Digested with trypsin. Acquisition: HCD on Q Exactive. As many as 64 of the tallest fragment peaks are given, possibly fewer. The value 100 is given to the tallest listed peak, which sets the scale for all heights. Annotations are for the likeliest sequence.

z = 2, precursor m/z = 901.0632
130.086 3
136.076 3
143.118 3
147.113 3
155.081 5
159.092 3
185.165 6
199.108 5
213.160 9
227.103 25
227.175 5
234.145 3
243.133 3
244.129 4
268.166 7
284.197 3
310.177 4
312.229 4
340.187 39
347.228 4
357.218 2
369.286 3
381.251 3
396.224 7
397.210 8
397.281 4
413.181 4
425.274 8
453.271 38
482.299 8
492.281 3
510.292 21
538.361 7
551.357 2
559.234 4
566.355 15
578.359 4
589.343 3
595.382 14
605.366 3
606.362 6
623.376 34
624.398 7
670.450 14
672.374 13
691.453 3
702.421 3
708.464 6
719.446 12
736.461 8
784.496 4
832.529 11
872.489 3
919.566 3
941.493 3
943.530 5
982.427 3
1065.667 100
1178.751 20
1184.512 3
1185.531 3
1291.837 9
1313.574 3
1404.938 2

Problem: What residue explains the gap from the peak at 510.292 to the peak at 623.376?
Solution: The residue mass of leucine or isoleucine (L/I) is 113.084, which matches the gap of 113.084.

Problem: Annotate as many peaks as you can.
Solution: 147.11 (y1 +K), 234.15 (y2 +S), 347.23 (y3 +L), 670.45 (y6 +PLI), 784.50 (y7 +N), 1065.67 (y10 +PAL), 1178.75 (y11 +I), 1291.84 (y12 +L), 268.17 (b3 +GIP), 397.21 (b4 +E), 510.29 (b5 +L), 623.38 (b6 +L), 736.46 (b7 +I), 130.09 (y1-17), 492.28 (b5-18), 605.37 (b6-18), 143.12 (a2), 482.30 (a5), 595.38 (a6), 708.46 (a7), 199.11 (internal-PE-28), 227.10 (internal-PE), 227.18 (internal-LL), 243.13 (internal-EL), 340.19 (internal-IPE), 396.22 (internal-PALN), 453.27 (internal-IPEL), 566.36 (internal-PELLI), 606.36 (internal-PALNPL)

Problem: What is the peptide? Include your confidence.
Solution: {"GIPELLIPALNPLILSK": "98%"}

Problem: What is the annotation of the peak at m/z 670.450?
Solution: m/z 670.450 is due to y6, that is, the last 6 residues (PLILSK), charge 1+.